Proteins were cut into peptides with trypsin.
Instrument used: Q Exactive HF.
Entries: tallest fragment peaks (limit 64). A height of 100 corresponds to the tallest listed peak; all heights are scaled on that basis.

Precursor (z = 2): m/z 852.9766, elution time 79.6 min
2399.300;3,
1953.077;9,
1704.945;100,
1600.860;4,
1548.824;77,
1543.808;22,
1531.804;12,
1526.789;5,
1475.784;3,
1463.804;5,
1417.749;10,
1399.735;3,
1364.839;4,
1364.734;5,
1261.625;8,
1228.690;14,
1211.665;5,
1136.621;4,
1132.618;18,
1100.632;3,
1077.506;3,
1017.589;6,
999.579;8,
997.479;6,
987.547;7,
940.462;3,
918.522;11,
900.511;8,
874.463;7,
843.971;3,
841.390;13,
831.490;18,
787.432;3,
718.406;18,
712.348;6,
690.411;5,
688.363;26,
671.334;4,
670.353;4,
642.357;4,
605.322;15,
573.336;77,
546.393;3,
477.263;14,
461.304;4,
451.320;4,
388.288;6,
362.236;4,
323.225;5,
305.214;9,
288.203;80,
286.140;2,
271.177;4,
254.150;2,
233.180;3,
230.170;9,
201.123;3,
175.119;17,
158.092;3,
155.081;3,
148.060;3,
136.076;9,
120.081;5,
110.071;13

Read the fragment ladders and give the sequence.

Neutral precursor mass: 1703.939 Da, from m/z 852.9766 at charge 2+.

y series, reading in from the C-terminus, initial value water plus a proton (19.018):
y1 175.119: +156.101 = R
y2 288.203: +113.084 = L/I
y ion 573.336: +285.133 = tentatively E + R, or V + W, order unknown
y ion 688.363: +115.027 = a gap consistent with D
y ion 787.432: +99.069 = V
y ion 874.463: +87.031 = S
y ion 987.547: +113.084 = L/I
y ion 1100.632: +113.085 = L/I
y ion 1228.690: +128.058 = Q
From the last y ion to the whole peptide (MH+): 476.26 = tentatively D + G, after taking off the terminal +304.21, order unknown

Stepping through the b ions from the N-terminus, beginning from a proton (1.007):
b1 362.236: +361.229 = G with the terminal +304.21
b2 477.263: +115.027 = D
b3 605.322: +128.059 = Q
b4 718.406: +113.084 = L/I
b5 831.490: +113.084 = L/I
b6 918.522: +87.032 = S
b7 1017.589: +99.067 = V
b8 1132.618: +115.029 = a gap consistent with D
b ion 1417.749: +285.131 = tentatively E + R, or V + W, order unknown
Step from the final b ion to the whole peptide (MH+ - H2O): 269.19 = tentatively L/I + R, order unknown

Putting the steps together: (tmtpro)-GDQLLSV<115.029><285.131>LR. This is not a full sequence. Any L could be I.

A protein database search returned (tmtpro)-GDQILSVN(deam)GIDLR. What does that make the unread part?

115.029: N(deam), 115.027 by calculation
285.131: GID, 285.132 by calculation
Whole peptide: calculated 1703.938 Da, measured 1703.939.

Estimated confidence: 99%
Assigned peaks:
y1-NH3	158.092
y1	175.119
LS internal	201.123
y2-NH3	271.177
N(deam)GI internal	286.140
y2	288.203
tag ion	305.214
b1	362.236
b2	477.263
y5	573.336
b3	605.322
y6-H2O	670.353
y6-NH3	671.334
y6	688.363
a4	690.411
b4	718.406
y7	787.432
b5	831.490
parent-H2O²⁺	843.971
y8	874.463
b6-H2O	900.511
b6	918.522
y9	987.547
b7-H2O	999.579
b7	1017.589
y10	1100.632
b8	1132.618
y11-NH3	1211.665
y11	1228.690
b11-H2O	1399.735
b11	1417.749
parent	1704.945